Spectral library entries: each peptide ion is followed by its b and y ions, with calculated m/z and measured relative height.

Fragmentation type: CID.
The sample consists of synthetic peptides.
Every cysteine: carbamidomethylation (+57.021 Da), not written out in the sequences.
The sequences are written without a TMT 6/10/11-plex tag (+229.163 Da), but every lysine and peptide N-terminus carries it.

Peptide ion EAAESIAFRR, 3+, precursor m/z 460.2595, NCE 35
<peak mz="175.119" i="150"/>(y1) <peak mz="239.648" i="20"/>(y3²⁺) <peak mz="275.166" i="60"/>(y4²⁺) <peak mz="331.220" i="80"/>(y2) <peak mz="359.213" i="120"/>(b1) <peak mz="375.224" i="1000"/>(y6²⁺) <peak mz="430.250" i="90"/>(b2) <peak mz="439.746" i="50"/>(y7²⁺)
<peak mz="475.264" i="10"/>(y8²⁺) <peak mz="478.288" i="90"/>(y3) <peak mz="501.287" i="190"/>(b3) <peak mz="510.783" i="140"/>(y9²⁺) <peak mz="549.326" i="150"/>(y4) <peak mz="602.830" i="340"/>(b9²⁺) <peak mz="630.330" i="450"/>(b4) <peak mz="662.410" i="10"/>(y5)
<peak mz="717.362" i="260"/>(b5) <peak mz="749.442" i="10"/>(y6) <peak mz="830.446" i="30"/>(b6) <peak mz="901.483" i="30"/>(b7) <peak mz="1048.551" i="10"/>(b8)

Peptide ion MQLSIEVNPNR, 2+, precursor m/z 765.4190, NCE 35
<peak mz="361.211" i="340"/>(b1) <peak mz="386.215" i="150"/>(y3) <peak mz="489.269" i="600"/>(b2) <peak mz="500.258" i="160"/>(y4) <peak mz="599.326" i="810"/>(y5) <peak mz="602.353" i="410"/>(b3) <peak mz="689.385" i="400"/>(b4) <peak mz="728.369" i="290"/>(y6)
<peak mz="802.469" i="330"/>(b5) <peak mz="841.453" i="200"/>(y7) <peak mz="928.485" i="720"/>(y8) <peak mz="931.512" i="1000"/>(b6) <peak mz="1030.580" i="510"/>(b7) <peak mz="1041.569" i="430"/>(y9) <peak mz="1144.623" i="680"/>(b8) <peak mz="1169.627" i="490"/>(y10)
<peak mz="1241.676" i="30"/>(b9) <peak mz="1355.719" i="140"/>(b10)

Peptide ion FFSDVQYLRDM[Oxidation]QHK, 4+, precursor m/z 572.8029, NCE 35
<peak mz="257.171" i="83"/>(y2²⁺) <peak mz="376.276" i="271"/>(y1) <peak mz="377.239" i="62"/>(b1) <peak mz="394.718" i="125"/>(y4²⁺) <peak mz="445.906" i="42"/>(y8³⁺) <peak mz="488.592" i="125"/>(y9³⁺) <peak mz="513.335" i="146"/>(y2) <peak mz="521.615" i="1000"/>(y10³⁺)
<peak mz="524.307" i="42"/>(b2) <peak mz="530.282" i="104"/>(y6²⁺) <peak mz="559.958" i="62"/>(y11³⁺) <peak mz="586.824" i="125"/>(y7²⁺) <peak mz="611.339" i="21"/>(b3) <peak mz="637.991" i="83"/>(y13³⁺) <peak mz="641.393" i="21"/>(y3) <peak mz="668.356" i="583"/>(y8²⁺)
<peak mz="693.374" i="42"/>(b9²⁺) <peak mz="726.366" i="792"/>(b4) <peak mz="732.385" i="188"/>(y9²⁺) <peak mz="750.888" i="333"/>(b10²⁺) <peak mz="781.919" i="83"/>(y10²⁺) <peak mz="824.406" i="62"/>(b11²⁺) <peak mz="825.434" i="146"/>(b5) <peak mz="888.435" i="125"/>(b12²⁺)
<peak mz="953.493" i="62"/>(b6)

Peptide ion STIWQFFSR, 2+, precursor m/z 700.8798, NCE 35
<peak mz="262.151" i="50"/>(y2) <peak mz="317.202" i="220"/>(b1) <peak mz="409.219" i="90"/>(y3) <peak mz="418.250" i="380"/>(b2) <peak mz="531.334" i="780"/>(b3) <peak mz="556.288" i="220"/>(y4) <peak mz="684.346" i="200"/>(y5) <peak mz="717.413" i="330"/>(b4)
<peak mz="845.472" i="1000"/>(b5) <peak mz="870.426" i="680"/>(y6) <peak mz="983.510" i="340"/>(y7) <peak mz="992.540" i="590"/>(b6) <peak mz="1084.557" i="460"/>(y8) <peak mz="1139.609" i="280"/>(b7) <peak mz="1226.641" i="250"/>(b8)

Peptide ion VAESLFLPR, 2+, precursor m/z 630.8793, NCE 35
<peak mz="272.172" i="160"/>(y2) <peak mz="329.239" i="430"/>(b1) <peak mz="385.256" i="70"/>(y3) <peak mz="400.276" i="220"/>(b2) <peak mz="529.318" i="530"/>(b3) <peak mz="532.324" i="140"/>(y4) <peak mz="616.350" i="330"/>(b4) <peak mz="645.408" i="100"/>(y5)
<peak mz="729.434" i="590"/>(b5) <peak mz="732.440" i="700"/>(y6) <peak mz="861.483" i="240"/>(y7) <peak mz="876.503" i="1000"/>(b6) <peak mz="932.520" i="980"/>(y8) <peak mz="989.587" i="720"/>(b7) <peak mz="1086.640" i="120"/>(b8)

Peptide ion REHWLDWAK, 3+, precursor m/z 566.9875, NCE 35
<peak mz="326.690" i="20"/>(b3²⁺) <peak mz="376.276" i="80"/>(y1) <peak mz="419.730" i="60"/>(b4²⁺) <peak mz="447.313" i="90"/>(y2) <peak mz="476.272" i="120"/>(b5²⁺) <peak mz="515.314" i="20"/>(b2) <peak mz="524.295" i="10"/>(y6²⁺) <peak mz="533.785" i="1000"/>(b6²⁺)
<peak mz="592.824" i="20"/>(y7²⁺) <peak mz="626.825" i="40"/>(b7²⁺) <peak mz="633.392" i="390"/>(y3) <peak mz="652.373" i="20"/>(b3) <peak mz="662.343" i="40"/>(b8²⁺) <peak mz="748.419" i="80"/>(y4) <peak mz="861.503" i="30"/>(y5) <peak mz="1066.563" i="10"/>(b6)

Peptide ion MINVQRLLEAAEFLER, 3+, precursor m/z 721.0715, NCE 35
<peak mz="304.162" i="10"/>(y2) <peak mz="361.211" i="80"/>(b1) <peak mz="417.246" i="20"/>(y3) <peak mz="474.295" i="80"/>(b2) <peak mz="486.287" i="170"/>(b6²⁺) <peak mz="542.829" i="30"/>(b7²⁺) <peak mz="564.314" i="280"/>(y4) <peak mz="588.338" i="210"/>(b3)
<peak mz="599.371" i="90"/>(b8²⁺) <peak mz="663.892" i="420"/>(b9²⁺) <peak mz="673.875" i="50"/>(y11²⁺) <peak mz="687.406" i="170"/>(b4) <peak mz="693.357" i="120"/>(y5) <peak mz="699.410" i="240"/>(b10²⁺) <peak mz="734.929" i="250"/>(b11²⁺) <peak mz="737.904" i="20"/>(y12²⁺)
<peak mz="764.394" i="110"/>(y6) <peak mz="787.438" i="50"/>(y13²⁺) <peak mz="799.450" i="1000"/>(b12²⁺) <peak mz="815.465" i="80"/>(b5) <peak mz="835.431" i="340"/>(y7) <peak mz="844.460" i="110"/>(y14²⁺) <peak mz="872.984" i="480"/>(b13²⁺) <peak mz="901.002" i="240"/>(y15²⁺)
<peak mz="929.527" i="210"/>(b14²⁺) <peak mz="964.473" i="170"/>(y8) <peak mz="971.566" i="10"/>(b6) <peak mz="994.048" i="430"/>(b15²⁺) <peak mz="1077.557" i="120"/>(y9) <peak mz="1190.642" i="120"/>(y10) <peak mz="1197.734" i="10"/>(b8)

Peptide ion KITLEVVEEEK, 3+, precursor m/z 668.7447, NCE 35
<peak mz="294.218" i="20"/>(b1²⁺) <peak mz="350.760" i="40"/>(b2²⁺) <peak mz="376.276" i="180"/>(y1) <peak mz="401.284" i="100"/>(b3²⁺) <peak mz="431.740" i="10"/>(y5²⁺) <peak mz="457.826" i="110"/>(b4²⁺) <peak mz="505.318" i="250"/>(y2) <peak mz="522.347" i="820"/>(b5²⁺)
<peak mz="571.881" i="1000"/>(b6²⁺) <peak mz="587.428" i="10"/>(b1) <peak mz="621.415" i="710"/>(b7²⁺) <peak mz="634.361" i="260"/>(y3) <peak mz="685.937" i="460"/>(b8²⁺) <peak mz="700.512" i="10"/>(b2) <peak mz="709.403" i="20"/>(y10²⁺) <peak mz="750.458" i="340"/>(b9²⁺)
<peak mz="763.404" i="410"/>(y4) <peak mz="801.560" i="30"/>(b3) <peak mz="814.979" i="200"/>(b10²⁺) <peak mz="862.472" i="310"/>(y5) <peak mz="914.644" i="30"/>(b4) <peak mz="961.540" i="90"/>(y6) <peak mz="1043.687" i="40"/>(b5) <peak mz="1090.583" i="40"/>(y7)
<peak mz="1142.755" i="50"/>(b6) <peak mz="1203.667" i="20"/>(y8) <peak mz="1241.823" i="20"/>(b7) <peak mz="1304.715" i="10"/>(y9)

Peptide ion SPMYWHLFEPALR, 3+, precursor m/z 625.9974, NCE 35
<peak mz="317.202" i="20"/>(b1) <peak mz="456.293" i="320"/>(y4) <peak mz="491.777" i="280"/>(y8²⁺) <peak mz="516.252" i="660"/>(b6²⁺) <peak mz="545.295" i="60"/>(b3) <peak mz="572.794" i="640"/>(b7²⁺) <peak mz="584.817" i="20"/>(y9²⁺) <peak mz="585.336" i="220"/>(y5)
<peak mz="646.328" i="120"/>(b8²⁺) <peak mz="666.348" i="10"/>(y10²⁺) <peak mz="708.359" i="280"/>(b4) <peak mz="710.850" i="240"/>(b9²⁺) <peak mz="731.869" i="10"/>(y11²⁺) <peak mz="732.404" i="1000"/>(y6) <peak mz="759.376" i="10"/>(b10²⁺) <peak mz="780.395" i="40"/>(y12²⁺)
<peak mz="794.895" i="60"/>(b11²⁺) <peak mz="845.488" i="660"/>(y7) <peak mz="851.437" i="70"/>(b12²⁺) <peak mz="894.438" i="530"/>(b5) <peak mz="982.547" i="90"/>(y8) <peak mz="1031.497" i="30"/>(b6)

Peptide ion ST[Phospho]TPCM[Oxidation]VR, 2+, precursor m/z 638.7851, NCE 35
<peak mz="317.202" i="20"/>(b1) <peak mz="480.688" i="10"/>(y7²⁺) <peak mz="498.216" i="160"/>(b2) <peak mz="581.253" i="1000"/>(y4) <peak mz="599.264" i="480"/>(b3) <peak mz="678.306" i="140"/>(y5) <peak mz="779.354" i="470"/>(y6) <peak mz="1003.383" i="10"/>(b6)
<peak mz="1102.451" i="30"/>(b7)

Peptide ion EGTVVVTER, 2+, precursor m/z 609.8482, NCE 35
<peak mz="175.119" i="140"/>(y1) <peak mz="252.642" i="40"/>(y4²⁺) <peak mz="304.162" i="40"/>(y2) <peak mz="351.711" i="30"/>(y6²⁺) <peak mz="359.213" i="340"/>(b1) <peak mz="405.209" i="70"/>(y3) <peak mz="416.234" i="90"/>(b2) <peak mz="504.278" i="130"/>(y4)
<peak mz="517.282" i="240"/>(b3) <peak mz="603.346" i="120"/>(y5) <peak mz="616.350" i="430"/>(b4) <peak mz="702.414" i="120"/>(y6) <peak mz="715.419" i="1000"/>(b5) <peak mz="803.462" i="120"/>(y7) <peak mz="814.487" i="1000"/>(b6) <peak mz="860.484" i="720"/>(y8)
<peak mz="915.535" i="290"/>(b7) <peak mz="1044.578" i="590"/>(b8)